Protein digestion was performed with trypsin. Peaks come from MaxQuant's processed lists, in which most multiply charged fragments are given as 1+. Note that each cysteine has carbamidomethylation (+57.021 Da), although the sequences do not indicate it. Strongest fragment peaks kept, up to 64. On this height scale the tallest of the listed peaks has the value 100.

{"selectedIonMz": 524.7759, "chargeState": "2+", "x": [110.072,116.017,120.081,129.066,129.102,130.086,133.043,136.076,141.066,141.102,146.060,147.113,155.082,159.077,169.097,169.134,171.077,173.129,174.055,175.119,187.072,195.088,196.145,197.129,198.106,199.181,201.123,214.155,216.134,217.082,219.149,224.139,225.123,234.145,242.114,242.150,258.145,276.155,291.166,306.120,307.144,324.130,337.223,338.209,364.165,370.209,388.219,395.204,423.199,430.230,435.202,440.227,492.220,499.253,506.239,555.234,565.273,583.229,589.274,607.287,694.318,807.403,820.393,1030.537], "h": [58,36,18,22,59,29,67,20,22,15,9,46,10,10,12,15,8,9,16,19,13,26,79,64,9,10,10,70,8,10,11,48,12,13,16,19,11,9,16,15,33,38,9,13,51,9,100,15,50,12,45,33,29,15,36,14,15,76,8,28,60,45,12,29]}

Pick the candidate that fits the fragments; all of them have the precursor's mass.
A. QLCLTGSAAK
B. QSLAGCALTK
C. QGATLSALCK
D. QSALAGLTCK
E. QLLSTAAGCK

Answer: E
Per candidate, the matched b and y ions number 3 for A, 1 for B, 2 for C, 2 for D and 9 for E.

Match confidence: secure, 99%
Annotation: 129.102 -> y1-H2O; 130.086 -> y1-NH3; 133.043 -> immonium C(cam); 147.113 -> y1; 214.155 -> a2; 224.139 -> b2-H2O; 225.123 -> b2-NH3; 242.150 -> b2; 307.144 -> y2; 337.223 -> b3-H2O; 338.209 -> b3-NH3; 364.165 -> y3; 435.202 -> y4; 506.239 -> y5; 589.274 -> y6-H2O; 607.287 -> y6; 694.318 -> y7; 807.403 -> y8